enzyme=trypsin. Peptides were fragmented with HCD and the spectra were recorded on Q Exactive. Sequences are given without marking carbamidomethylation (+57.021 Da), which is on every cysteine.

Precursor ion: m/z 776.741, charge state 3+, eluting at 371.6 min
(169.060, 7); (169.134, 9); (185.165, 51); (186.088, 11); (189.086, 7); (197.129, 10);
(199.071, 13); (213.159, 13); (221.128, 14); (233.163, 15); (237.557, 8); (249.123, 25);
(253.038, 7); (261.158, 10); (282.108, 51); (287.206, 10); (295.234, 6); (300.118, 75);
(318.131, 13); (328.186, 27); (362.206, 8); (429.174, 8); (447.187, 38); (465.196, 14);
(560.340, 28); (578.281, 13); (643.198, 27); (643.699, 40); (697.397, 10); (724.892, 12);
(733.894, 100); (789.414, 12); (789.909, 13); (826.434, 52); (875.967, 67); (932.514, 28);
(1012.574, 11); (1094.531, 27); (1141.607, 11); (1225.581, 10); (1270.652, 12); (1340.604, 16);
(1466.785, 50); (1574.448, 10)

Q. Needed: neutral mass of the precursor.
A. Evaluating 3 × (m/z − 1.00728) gives 2327.201 Da.

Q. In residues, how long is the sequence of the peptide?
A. A total of 21 residues.

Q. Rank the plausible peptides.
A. DTTFIVGQPVEETTLHGEKVK
ID confidence: near certain
Other candidates: none

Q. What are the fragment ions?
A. PV-CO internal at 169.134; IV-CO internal at 185.165; GQ internal at 186.088; a2 at 189.086; PV internal at 197.129; b2-H2O at 199.071; IV internal at 213.159; TF-CO internal at 221.128; FI-CO internal at 233.163; TF internal at 249.123; FI internal at 261.158; b3-H2O at 300.118; b3 at 318.131; TFI internal at 362.206; b4-H2O at 447.187; b4 at 465.196; y5 at 560.340; b5 at 578.281; y6 at 697.397; y13-H2O(2+) at 724.892; y13(2+) at 733.894; y14-NH3(2+) at 789.414; y14-NH3(2+) isotope at 789.909; y15(2+) at 826.434; y16(2+) at 875.967; y17(2+) at 932.514; y9 at 1012.574; y10 at 1141.607; y11 at 1270.652; y13 at 1466.785

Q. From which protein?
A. Lipocalin/cytosolic fatty-acid binding domain-containing protein (TRIADDRAFT_64164, B3S4H0, Trichoplax adhaerens), residues 54 to 74.